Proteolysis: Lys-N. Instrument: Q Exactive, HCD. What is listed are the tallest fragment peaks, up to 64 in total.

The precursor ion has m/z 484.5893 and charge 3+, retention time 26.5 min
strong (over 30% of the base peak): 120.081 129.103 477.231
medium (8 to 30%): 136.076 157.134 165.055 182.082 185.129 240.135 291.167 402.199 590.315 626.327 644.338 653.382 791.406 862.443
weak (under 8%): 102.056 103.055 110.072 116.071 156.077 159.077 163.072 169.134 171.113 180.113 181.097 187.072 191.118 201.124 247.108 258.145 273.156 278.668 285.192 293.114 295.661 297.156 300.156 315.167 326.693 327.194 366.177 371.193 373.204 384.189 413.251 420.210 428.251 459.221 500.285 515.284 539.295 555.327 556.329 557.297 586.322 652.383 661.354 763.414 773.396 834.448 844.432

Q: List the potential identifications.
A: KGVGASGSFALGEKSG
Reliability: very high

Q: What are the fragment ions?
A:
mz,ion
102.056,immonium E
120.081,immonium F
157.134,int AL-CO
159.077,int AS
163.072,y2
171.113,int LG
185.129,int AL
187.072,int GE
240.135,int EK-H2O
258.145,int EK
273.156,y3-H2O
285.192,b3
291.167,y3
295.661,y6++
297.156,int GEK-H2O
300.156,int LGE
315.167,int GEK
371.193,int ALGE
402.199,y4-H2O
413.251,b5
420.210,y4
428.251,int LGEK
459.221,y5-H2O
477.231,y5
500.285,b6
539.295,b7-H2O
590.315,y6
626.327,b8-H2O
644.338,b8
661.354,y7
763.414,a9
773.396,b9-H2O
791.406,b9
834.448,a10
844.432,b10-H2O
862.443,b10

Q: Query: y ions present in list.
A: y2, y3, y4, y5, y6 and y7.

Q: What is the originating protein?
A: H15 domain-containing protein (A0A1I8JA81), residues 540 to 555 (shared; other genes: 3).

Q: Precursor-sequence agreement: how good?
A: The error is +3.1 ppm, given a calculated m/z of 484.5878.

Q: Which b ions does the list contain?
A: b3, b5, b6, b8, b9 and b10.